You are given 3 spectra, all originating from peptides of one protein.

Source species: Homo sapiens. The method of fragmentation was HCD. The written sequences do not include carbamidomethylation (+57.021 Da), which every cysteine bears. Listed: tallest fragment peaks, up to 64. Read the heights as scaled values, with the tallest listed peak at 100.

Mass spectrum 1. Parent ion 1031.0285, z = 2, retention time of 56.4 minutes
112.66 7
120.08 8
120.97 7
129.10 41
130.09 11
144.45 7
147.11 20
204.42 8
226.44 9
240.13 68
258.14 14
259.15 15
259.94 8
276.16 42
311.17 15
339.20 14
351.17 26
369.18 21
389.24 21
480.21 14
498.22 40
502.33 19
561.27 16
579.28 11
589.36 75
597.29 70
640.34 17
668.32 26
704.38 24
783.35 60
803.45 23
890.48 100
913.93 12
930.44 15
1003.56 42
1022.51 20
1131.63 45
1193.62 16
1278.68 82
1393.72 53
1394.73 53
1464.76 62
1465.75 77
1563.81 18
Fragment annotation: y1 +K 147.11, y2 +E 276.16, y3 +L 389.24, y4 +L 502.33, y5 +S 589.36, y6 +D 704.38, y7 +V 803.45, y8 +S 890.48, y9 +L 1003.56, y10 +Q 1131.63, y11 +F 1278.68, y12 +D 1393.72, y13 +A 1464.76, y14 +V 1563.81, b2 +(pyro)-QK 240.13, b3 +E 369.18, b4 +E 498.22, b5 +V 597.29, b6 +A 668.32, b7 +D 783.35, b8 +F 930.44, y1-H2O 129.10, y1-NH3 130.09, y2-H2O 258.14, b3-H2O 351.17, b4-H2O 480.21, b5-H2O 579.28, precursor-NH3++ 1022.51, imm. F 120.08, y12 13C 1394.73, y13 13C 1465.75
Peptide call: (pyro)-QKEEVADFQLSVDSLLEK, 99%

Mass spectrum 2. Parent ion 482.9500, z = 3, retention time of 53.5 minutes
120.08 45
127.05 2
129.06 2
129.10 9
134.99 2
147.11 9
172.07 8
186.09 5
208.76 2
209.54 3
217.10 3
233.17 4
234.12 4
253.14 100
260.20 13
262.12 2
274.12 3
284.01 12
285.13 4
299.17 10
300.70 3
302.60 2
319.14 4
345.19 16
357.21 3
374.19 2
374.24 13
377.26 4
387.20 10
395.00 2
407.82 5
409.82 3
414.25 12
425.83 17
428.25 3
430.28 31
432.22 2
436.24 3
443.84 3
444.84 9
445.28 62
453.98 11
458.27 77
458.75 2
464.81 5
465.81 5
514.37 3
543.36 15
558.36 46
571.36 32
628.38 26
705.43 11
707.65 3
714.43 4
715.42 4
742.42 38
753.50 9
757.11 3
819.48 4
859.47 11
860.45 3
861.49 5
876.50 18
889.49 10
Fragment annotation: y1 +K 147.11, y2 +L 260.20, y3 +N 374.24, y4 +A 445.28, y5 +I 558.36, y6 +F 705.43, y7 +N 819.48, y8 +G 876.50, b3 +RST 345.19, b4 +I 458.27, b5 +I 571.36, b6 +G 628.38, b7 +N 742.42, b8 +F 889.49, y1-H2O 129.10, y3-NH3 357.21, y4-NH3 428.25, y8-NH3 859.47, b8-H2O++ 436.24, a4 430.28, a5 543.36, a7 714.43, a8 861.49, int GN 172.07, int AN 186.09, int NF-CO 234.12, int NF 262.12, int IAN 299.17, int GNF 319.14, int IGNF 432.22, imm. F 120.08
Peptide call: RSTIIGNFIANLK, 90%

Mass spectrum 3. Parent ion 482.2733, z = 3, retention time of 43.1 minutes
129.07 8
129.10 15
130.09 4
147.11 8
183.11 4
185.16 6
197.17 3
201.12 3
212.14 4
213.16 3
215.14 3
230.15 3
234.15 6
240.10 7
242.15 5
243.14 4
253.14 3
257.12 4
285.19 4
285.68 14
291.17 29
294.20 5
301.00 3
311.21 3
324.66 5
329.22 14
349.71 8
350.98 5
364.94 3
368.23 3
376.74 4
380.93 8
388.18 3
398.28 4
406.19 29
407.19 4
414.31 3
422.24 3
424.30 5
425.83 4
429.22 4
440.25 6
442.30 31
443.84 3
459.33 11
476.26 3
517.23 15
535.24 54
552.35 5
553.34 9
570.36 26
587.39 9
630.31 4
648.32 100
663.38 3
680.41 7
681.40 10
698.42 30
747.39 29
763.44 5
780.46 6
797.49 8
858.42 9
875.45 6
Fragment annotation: y1 +K 147.11, y2 +S 234.15, y3 +G 291.17, y4 +D 406.19, y5 +E 535.24, y6 +I 648.32, y6++ 324.66, y7 +V 747.39, y8 +Q 875.45, b2 +KT 230.15, b3 +V 329.22, b4 +L 442.30, b5 +Q 570.36, b5++ 285.68, b6 +Q 698.42, b6++ 349.71, b7 +V 797.49, y1-H2O 129.10, y1-NH3 130.09, y4-H2O 388.18, y5-H2O 517.23, y6-H2O 630.31, y8-NH3 858.42, y8-H2O++ 429.22, b2-H2O 212.14, b3-H2O 311.21, b4-H2O 424.30, b5-H2O 552.35, b5-NH3 553.34, b6-H2O 680.41, b6-NH3 681.40, b7-NH3 780.46, a4 414.31, precursor-H2O+++ 476.26, int TV-H2O 183.11, int VL-CO 185.16, int TV 201.12, int VL 213.16, int IE-CO 215.14, int LQ 242.15, int IE 243.14, int QQ 257.12
Peptide call: KTVLQQVIEDGSK, 99%

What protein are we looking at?
Probable arginine--tRNA ligase, mitochondrial (RARS2, Q5T160).

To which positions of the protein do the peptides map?
QKEEVADFQLSVDSLLEK (35-52), KTVLQQVIEDGSK (99-111), RSTIIGNFIANLK (146-158).

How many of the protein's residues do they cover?
8% coverage, from 44 of 578 residues.